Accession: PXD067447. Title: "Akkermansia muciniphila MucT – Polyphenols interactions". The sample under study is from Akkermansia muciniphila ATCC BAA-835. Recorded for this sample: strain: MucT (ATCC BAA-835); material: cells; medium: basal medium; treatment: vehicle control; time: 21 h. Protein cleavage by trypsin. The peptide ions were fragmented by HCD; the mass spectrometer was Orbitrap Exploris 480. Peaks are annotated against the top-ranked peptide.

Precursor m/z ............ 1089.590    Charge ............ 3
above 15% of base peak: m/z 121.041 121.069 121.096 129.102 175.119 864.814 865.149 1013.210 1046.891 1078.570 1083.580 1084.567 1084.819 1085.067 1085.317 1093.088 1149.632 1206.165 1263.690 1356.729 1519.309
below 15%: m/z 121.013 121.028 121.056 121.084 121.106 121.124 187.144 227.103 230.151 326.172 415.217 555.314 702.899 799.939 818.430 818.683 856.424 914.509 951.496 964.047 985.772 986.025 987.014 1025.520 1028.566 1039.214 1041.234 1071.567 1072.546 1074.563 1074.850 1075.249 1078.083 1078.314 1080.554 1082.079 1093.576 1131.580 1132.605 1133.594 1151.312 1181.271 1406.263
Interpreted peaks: 1013.210 y26+++, 1356.729 y23++, 1085.067 y19-NH3++ M+1, 1149.632 y20++, 1519.309 y26++, 1046.891 y27+++, 1083.580 precursor-H2O+++, 1263.690 y22++, 175.119 y1+, 1084.567 y19-NH3++, 1093.088 y19++, 1206.165 y21++, 1406.263 y24++, 1028.566 y18++, 799.939 y14++, 914.509 y16++, 326.172 internal PEV, 964.047 y17++, 856.424 b7+, 951.496 b8-H2O+, 230.151 b2+, 555.314 b5+, 702.899 y12++
Assignment: KTPEVWDILEEVTKGHPVMLNRAPTLHR
Certainty: 0.90
Calculated monoisotopic mass: 3265.7394 Da; Precursor neutral mass: 3265.748 Da; Stretches of unproven order: P3-E4, T13-K14, G15-H16, P17-H27